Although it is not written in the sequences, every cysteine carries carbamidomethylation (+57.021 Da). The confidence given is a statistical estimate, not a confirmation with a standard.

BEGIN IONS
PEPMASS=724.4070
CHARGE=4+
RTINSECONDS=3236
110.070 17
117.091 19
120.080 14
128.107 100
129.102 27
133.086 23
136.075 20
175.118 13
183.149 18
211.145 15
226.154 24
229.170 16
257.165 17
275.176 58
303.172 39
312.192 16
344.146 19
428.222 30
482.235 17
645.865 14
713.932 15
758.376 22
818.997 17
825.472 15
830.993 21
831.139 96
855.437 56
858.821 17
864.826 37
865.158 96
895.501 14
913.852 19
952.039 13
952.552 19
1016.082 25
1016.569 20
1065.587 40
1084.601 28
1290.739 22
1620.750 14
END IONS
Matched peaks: 175.118 [y1 +R] | 482.235 [y4 +YGS] | 758.376 [y6 +YI] | 855.437 [y7 +P] | 428.222 [y7 2+] | 1065.587 [y9 +PI] | 1290.739 [y11 +PK] | 645.865 [y11 2+] | 895.501 [y15 2+] | 952.039 [y16 2+ +I] | 1016.082 [y17 2+ +Q] | 1084.601 [y18 2+ +H] | 831.139 [y21 3+ +PLL] | 864.826 [y22 3+ +T] | 913.852 [y23 3+ +F] | 303.172 [b2 +(+42.01)-IF] | 128.107 [a1] | 275.176 [a2] | 183.149 [int. PL-CO] | 211.145 [int. PL] | 226.154 [int. KP] | 312.192 [int. TPL] | 110.070 [imm H] | 120.080 [imm F] | 136.075 [imm Y] | 865.158 [y22 3+ 13C]
Best hit: (+42.01)-IFTPLLHQIELEKPKPIPYIYGSR - very strong
Mods: acetylation on the N-terminus; Molecular formula: C139H216N32O35; Calculated monoisotopic mass: 2893.6106 Da; From protein: Glucose-6-phosphate 1-dehydrogenase (G6PD, P11413); Location: 464-487; Observed mass: 2893.599 Da; Residues whose order the peaks leave open: P4-L6, E10-K13, P14-K15, P16-I17, Y19-I20, Y21-S23

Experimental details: The sample under study is from Homo sapiens. The digesting enzyme was trypsin. Fragmentation | HCD.